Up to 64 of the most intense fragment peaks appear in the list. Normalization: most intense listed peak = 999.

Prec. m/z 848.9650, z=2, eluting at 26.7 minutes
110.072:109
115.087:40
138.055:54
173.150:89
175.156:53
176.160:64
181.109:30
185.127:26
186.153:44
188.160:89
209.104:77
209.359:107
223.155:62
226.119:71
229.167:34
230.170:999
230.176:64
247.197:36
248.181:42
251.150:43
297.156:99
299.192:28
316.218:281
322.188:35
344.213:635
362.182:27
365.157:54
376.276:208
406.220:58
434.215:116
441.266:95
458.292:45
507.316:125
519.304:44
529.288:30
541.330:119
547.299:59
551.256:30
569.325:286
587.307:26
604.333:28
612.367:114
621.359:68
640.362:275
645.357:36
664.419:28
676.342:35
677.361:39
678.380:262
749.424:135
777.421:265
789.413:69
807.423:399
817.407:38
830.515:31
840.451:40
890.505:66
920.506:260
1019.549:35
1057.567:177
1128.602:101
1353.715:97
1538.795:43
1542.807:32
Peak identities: 376.28 = y1 +K(+229.16) | 507.32 = y2 +M | 621.36 = y3 +N | 678.38 = y4 +G | 807.42 = y5 +E | 920.51 = y6 +I | 1057.57 = y7 +H | 529.29 = y7++ | 1128.60 = y8 +A | 1353.72 = y10 +PQ | 677.36 = y10++ | 344.21 = b1 +(+229.16)-N | 441.27 = b2 +P | 569.33 = b3 +Q | 640.36 = b4 +A | 777.42 = b5 +H | 890.51 = b6 +I | 1019.55 = b7 +E | 604.33 = y3-NH3 | 789.41 = y5-H2O | 316.22 = a1 | 541.33 = a3 | 612.37 = a4 | 749.42 = a5 | 840.45 = parent-NH3++ | 181.11 = int AH-CO | 209.10 = int AH | 223.16 = int HI-CO | 226.12 = int PQ | 251.15 = int HI | 297.16 = int PQA | 322.19 = int AHI | 434.22 = int PQAH | 547.30 = int PQAHI | 676.34 = int PQAHIE | 110.07 = H immonium | 230.17 = tag ion
Matches:
1. (+229.16)-NPQAHIEGNMK(+229.16) - 99%
PTMs: a TMT 6/10/11-plex tag on the N-terminus and a TMT 6/10/11-plex tag on K11
Formula: C67[13C]8H123N19[15N]2O21S
Precursor error: +1.3 ppm
Share of listed intensity explained: 82%
Bond coverage: 10 of 10
Organism: Homo sapiens
Residues the ladder does not order: none

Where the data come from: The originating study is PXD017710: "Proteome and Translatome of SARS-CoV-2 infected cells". The sample material stems from Homo sapiens. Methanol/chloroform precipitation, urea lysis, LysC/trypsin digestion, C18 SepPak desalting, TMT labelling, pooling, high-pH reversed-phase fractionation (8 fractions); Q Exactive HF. Conditions of this sample: run type: fraction series; material: cells; fraction: 4. The peptides result from digestion with trypsin. The instrument was Q Exactive HF, and the fragmentation method was HCD.